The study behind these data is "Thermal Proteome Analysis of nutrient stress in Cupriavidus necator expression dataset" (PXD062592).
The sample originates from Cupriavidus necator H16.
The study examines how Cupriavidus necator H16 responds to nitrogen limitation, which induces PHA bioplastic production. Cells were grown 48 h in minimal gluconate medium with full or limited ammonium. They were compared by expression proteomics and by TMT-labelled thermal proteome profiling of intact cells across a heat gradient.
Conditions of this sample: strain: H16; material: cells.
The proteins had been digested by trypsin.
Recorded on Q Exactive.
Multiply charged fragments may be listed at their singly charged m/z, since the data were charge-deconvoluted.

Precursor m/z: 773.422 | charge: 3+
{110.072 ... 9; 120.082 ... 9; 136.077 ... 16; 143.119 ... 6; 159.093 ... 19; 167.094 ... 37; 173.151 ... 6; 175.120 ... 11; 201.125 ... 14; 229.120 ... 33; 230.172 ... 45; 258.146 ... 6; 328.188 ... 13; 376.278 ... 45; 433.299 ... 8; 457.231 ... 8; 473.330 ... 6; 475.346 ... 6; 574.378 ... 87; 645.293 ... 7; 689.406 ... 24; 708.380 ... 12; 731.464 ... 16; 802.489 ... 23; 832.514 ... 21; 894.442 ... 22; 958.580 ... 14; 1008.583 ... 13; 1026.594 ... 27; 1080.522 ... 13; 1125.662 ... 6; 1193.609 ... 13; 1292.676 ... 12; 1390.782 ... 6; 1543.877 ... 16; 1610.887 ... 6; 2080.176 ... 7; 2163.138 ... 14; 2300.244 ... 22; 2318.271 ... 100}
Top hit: [+229.1629]-YTVDGEWLVH[+57.0215]TGAQVK[+229.1629]
Reliability: strong
Monoisotopic mass: 2317.2472 Da; Share of listed intensity explained: 51%; Bonds covered: 9 of 15; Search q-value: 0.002; Organism: Cupriavidus necator; Neutral mass: 2317.244 Da; Order taken from the database: Y1-D4, G5-E6, G12-Q14
Marked peaks: prec 2318.271, y(1) 376.278, tag ion 230.172, y(7) 1026.594, b(6) 894.442, y(6) 832.514, imm(W) 159.093, imm(Y) 136.077, y(5) 731.464, b(8) 1193.609, y(7)-H2O 1008.583, b(7) 1080.522, b(9) 1292.676, b(4) 708.380, imm(H) 110.072, y(12) 1610.887, y(8) 1125.662, y(2) 475.346